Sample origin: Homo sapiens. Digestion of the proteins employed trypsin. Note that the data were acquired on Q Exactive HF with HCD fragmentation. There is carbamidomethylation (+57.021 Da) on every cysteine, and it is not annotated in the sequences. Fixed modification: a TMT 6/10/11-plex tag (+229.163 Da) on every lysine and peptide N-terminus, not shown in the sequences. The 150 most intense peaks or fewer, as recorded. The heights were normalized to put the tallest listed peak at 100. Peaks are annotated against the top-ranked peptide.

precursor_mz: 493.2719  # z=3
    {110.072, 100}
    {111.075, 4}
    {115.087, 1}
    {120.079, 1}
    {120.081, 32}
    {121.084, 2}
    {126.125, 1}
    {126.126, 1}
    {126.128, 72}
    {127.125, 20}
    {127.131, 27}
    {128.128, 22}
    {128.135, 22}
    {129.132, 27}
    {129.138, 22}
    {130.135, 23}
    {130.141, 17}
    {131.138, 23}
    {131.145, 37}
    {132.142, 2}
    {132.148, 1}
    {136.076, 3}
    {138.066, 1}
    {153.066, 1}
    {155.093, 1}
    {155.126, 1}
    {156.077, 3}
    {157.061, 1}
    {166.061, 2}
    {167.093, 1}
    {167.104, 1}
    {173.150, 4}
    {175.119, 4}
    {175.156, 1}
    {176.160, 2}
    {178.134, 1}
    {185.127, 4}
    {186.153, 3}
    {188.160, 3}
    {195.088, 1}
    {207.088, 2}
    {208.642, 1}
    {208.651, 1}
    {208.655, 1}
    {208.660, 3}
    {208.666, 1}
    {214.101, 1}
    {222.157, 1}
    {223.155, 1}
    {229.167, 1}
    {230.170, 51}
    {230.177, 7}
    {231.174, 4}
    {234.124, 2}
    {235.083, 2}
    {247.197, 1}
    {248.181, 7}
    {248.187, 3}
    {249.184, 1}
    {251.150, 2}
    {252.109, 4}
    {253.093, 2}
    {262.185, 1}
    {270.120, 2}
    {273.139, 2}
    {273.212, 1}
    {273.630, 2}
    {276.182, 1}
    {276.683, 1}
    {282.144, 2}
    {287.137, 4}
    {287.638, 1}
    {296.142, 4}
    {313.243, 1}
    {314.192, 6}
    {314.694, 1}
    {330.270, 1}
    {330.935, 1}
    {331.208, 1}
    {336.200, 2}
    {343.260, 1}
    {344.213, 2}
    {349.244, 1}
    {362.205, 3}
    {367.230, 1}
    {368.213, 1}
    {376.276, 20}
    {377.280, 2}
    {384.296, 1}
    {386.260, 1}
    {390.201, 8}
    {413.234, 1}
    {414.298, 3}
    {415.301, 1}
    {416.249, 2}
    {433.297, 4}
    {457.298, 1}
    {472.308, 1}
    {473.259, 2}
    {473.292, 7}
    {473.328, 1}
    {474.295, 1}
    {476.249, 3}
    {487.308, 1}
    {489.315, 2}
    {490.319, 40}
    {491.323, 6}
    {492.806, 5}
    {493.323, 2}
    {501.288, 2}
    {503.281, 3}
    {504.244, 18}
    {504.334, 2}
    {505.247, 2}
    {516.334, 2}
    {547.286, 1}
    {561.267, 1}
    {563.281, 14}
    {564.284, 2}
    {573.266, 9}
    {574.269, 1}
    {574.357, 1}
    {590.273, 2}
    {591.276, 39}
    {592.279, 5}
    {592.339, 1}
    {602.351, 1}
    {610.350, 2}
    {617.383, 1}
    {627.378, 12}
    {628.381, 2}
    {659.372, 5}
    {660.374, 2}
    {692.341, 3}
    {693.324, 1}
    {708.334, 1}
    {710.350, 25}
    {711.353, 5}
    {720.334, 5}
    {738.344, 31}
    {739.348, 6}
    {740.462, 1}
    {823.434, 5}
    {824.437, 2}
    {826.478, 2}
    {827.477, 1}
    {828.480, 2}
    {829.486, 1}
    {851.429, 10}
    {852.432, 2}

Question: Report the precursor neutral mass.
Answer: Take the m/z, subtract 1.00728, multiply what remains by 3, and you get 1476.794 Da.

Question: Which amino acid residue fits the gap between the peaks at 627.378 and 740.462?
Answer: Gap: 113.084 | Match: leucine or isoleucine (L/I) | Residue mass: 113.084

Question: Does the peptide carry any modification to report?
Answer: Nope.

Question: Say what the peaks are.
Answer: 376.276 [y1] | 490.319 [y2] | 627.378 [y3] | 314.192 [y3(2+)] | 740.462 [y4] | 390.201 [b1] | 504.244 [b2] | 591.276 [b3] | 738.344 [b4] | 851.429 [b5] | 472.308 [y2-H2O] | 473.292 [y2-NH3] | 610.350 [y3-NH3] | 573.266 [b3-H2O] | 720.334 [b4-H2O] | 362.205 [a1] | 476.249 [a2] | 563.281 [a3] | 710.350 [a4] | 823.434 [a5] | 223.155 [int(LH-CO)] | 251.150 [int(LH)] | 252.109 [int(HN)] | 110.072 [immonium H] | 120.081 [immonium F] | 230.170 [intact tag] | 126.125 [reporter] | 126.126 [reporter] | 126.128 [reporter] | 127.125 [reporter] | 127.131 [reporter] | 128.128 [reporter] | 128.135 [reporter] | 129.132 [reporter] | 129.138 [reporter] | 130.135 [reporter] | 130.141 [reporter] | 131.138 [reporter] | 131.145 [reporter] | 111.075 [immonium H M+1] | 121.084 [immonium F M+1] | 132.142 [reporter M+1] | 132.148 [reporter M+1] | 231.174 [intact tag M+1] | 314.694 [y3(2+) M+1] | 377.280 [y1 M+1] | 474.295 [y2-NH3 M+1] | 491.323 [y2 M+1] | 505.247 [b2 M+1] | 564.284 [a3 M+1] | 574.269 [b3-H2O M+1] | 592.279 [b3 M+1] | 628.381 [y3 M+1] | 711.353 [a4 M+1] | 739.348 [b4 M+1] | 824.437 [a5 M+1] | 852.432 [b5 M+1]

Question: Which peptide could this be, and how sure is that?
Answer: CNSFLHNK
Estimated confidence: 0.99